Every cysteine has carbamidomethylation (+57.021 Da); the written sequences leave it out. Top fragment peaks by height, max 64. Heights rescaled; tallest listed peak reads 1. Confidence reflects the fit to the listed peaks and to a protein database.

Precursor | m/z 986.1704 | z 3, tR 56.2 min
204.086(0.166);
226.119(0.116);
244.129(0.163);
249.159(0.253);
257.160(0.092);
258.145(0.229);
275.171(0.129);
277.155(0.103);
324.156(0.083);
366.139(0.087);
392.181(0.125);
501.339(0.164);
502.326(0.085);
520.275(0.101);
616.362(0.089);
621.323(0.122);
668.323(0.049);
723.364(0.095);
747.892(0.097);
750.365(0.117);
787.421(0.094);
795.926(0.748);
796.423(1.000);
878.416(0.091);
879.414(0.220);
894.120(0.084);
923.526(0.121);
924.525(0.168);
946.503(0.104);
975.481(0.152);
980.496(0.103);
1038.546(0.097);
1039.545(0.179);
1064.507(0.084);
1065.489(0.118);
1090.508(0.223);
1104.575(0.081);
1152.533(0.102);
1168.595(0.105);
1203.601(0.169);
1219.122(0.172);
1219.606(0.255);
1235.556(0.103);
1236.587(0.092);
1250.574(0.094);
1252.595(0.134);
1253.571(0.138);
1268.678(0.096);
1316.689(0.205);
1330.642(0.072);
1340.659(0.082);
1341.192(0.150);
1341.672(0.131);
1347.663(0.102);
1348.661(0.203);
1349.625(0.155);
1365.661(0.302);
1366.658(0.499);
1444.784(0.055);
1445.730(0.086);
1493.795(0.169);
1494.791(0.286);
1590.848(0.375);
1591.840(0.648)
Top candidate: YLDKTEQ(deam)WSTLPPETKDHAVDLIQK
Reliability: almost certain
Next best: none found
Mods: deamidation on Q7; Formula: C133H206N32O44; Calculated mass: 2955.4866 Da; Mass error: +0.9 ppm; Explained intensity: 72%; Backbone bonds with an ion: 16 of 24; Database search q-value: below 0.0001; Measured neutral mass: 2955.489 Da
Annotated peaks: 796.423: y14^2 isotope, 795.926: y14^2, 1591.840: y14 isotope, 1366.658: b11, 1590.848: y14, 1494.791: y13 isotope, 249.159: a2, 258.145: y2-17, 879.414: b7, 1348.661: b11-18, 1039.545: y18^2, 1219.122: y21^2, 1493.795: y13, 501.339: y4, 244.129: int(DK), 1349.625: b11-17, 1253.571: b10, 1341.672: b23^2, 275.171: y2, 392.181: b3, 621.323: b5, 923.526: y8, 1065.489: b8, 750.365: b6, 1168.595: y20^2, 946.503: y17^2, 277.155: b2, 1235.556: b10-18, 980.496: parent-17^3, 1152.533: b9, 520.275: b4, 1038.546: y9, 723.364: b12-18^2, 787.421: y14-17^2, 257.160: y2-18, 616.362: y5, 894.120: y23^3, 324.156: int(PPE), 1340.659: y23^2, 668.323: int(PPETKD)

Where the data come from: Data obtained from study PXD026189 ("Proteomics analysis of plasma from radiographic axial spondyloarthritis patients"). Sample origin: Homo sapiens. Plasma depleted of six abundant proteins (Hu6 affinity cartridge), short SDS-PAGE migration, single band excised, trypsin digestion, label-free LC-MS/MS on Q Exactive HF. Recorded for this sample: material: depleted plasma; treatment: adalimumab; clinical group: axial spondyloarthritis, non-responder. enzyme=trypsin. Instrument for these spectra: Q Exactive HF.